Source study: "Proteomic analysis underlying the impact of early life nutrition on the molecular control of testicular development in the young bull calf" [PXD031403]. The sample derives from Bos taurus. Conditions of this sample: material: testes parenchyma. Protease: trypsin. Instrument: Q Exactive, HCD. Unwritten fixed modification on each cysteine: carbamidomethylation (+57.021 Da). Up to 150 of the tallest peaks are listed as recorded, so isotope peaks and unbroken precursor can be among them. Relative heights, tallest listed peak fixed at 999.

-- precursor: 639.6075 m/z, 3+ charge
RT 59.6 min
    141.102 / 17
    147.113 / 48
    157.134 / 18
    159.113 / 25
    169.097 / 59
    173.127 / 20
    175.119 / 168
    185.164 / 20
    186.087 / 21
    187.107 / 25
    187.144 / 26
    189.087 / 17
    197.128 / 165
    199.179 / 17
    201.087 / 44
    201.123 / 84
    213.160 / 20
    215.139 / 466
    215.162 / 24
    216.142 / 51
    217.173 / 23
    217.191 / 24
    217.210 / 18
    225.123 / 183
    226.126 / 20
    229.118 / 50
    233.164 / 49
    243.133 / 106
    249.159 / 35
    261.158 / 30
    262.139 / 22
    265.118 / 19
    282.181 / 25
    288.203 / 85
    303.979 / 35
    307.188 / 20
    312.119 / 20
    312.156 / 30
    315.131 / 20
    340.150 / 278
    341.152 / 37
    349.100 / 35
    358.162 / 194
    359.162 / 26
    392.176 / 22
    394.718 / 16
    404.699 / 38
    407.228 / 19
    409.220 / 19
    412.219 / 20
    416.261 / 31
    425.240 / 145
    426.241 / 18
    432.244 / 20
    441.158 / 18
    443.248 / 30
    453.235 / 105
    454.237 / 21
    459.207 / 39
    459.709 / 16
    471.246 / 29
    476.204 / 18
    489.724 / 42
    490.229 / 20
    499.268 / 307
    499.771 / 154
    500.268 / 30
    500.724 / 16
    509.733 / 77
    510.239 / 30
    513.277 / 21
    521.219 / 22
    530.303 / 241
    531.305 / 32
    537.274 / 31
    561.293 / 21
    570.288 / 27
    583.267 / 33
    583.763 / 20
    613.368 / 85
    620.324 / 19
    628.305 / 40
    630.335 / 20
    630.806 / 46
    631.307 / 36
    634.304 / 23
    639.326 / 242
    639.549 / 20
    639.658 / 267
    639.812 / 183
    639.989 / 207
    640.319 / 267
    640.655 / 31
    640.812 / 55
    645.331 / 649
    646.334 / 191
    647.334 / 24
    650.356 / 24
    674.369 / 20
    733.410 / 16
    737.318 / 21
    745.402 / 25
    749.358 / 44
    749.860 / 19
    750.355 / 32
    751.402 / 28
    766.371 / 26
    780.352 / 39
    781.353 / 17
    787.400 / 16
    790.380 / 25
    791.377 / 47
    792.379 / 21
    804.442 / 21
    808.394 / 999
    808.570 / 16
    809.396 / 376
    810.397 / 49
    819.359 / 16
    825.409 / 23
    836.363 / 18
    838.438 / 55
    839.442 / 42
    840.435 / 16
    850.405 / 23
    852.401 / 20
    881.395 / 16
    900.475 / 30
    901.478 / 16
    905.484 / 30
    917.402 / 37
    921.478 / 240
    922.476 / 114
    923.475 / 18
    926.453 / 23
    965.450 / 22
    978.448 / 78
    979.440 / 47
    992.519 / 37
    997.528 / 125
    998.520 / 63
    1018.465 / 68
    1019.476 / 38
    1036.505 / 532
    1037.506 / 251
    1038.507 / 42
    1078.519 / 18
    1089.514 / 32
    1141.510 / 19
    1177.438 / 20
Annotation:
175.119,y1 +R
766.371,y6
881.395,y7 +D
978.448,y8 +P
489.724,y8^2
1141.510,y9 +Y
349.100,b3 +MGC
490.229,y8^2 iso1
Best match: MGCINAEYPDSFGHYR
Confidence in the match: fairly confident
Also possible: none close
PTMs: only the fixed ones
Molecular formula: C83H117N23O26S2
Theoretical neutral mass: 1915.7982 Da
Precursor error: +1.3 ppm
Explained intensity: 4%
Backbone bonds with an ion: 6 of 15
From protein: Alpha-1,6-mannosyl-glycoprotein 2-beta-N-acetylglucosaminyltransferase (MGAT2, E1BB36)
Precursor neutral mass: 1915.801 Da
Residues the ladder does not order: M1-C3, I4-E7, S11-Y15
Looks chimeric with: ELDLYDNQIR, 2+, precursor 639.82. Ions: b2 243.133, y2 288.203, b3 358.162, y3 416.261, b4 471.246, y4 530.303, y5 645.331, y6 808.394, y7 921.478, y8 1036.505